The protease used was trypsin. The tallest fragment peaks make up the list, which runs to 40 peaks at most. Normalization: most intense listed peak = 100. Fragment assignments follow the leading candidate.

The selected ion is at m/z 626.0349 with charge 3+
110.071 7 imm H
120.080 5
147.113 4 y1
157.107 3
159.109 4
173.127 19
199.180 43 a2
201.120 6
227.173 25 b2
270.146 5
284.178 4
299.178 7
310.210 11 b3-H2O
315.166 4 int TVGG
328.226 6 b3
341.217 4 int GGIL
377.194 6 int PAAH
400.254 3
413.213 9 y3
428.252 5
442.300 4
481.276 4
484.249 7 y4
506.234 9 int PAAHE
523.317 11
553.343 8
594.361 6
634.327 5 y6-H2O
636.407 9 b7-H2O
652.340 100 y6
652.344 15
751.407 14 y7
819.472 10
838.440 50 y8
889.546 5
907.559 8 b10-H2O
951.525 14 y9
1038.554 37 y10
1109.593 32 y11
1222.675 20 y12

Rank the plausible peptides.
LLTVGGILASISVPAAHEK
Match confidence: high, 99%
Lower-ranked matches: none in contention

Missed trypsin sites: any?
Zero.

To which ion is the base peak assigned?
That's y6 at m/z 652.340, in other words the last 6 residues (PAAHEK), charge 1+.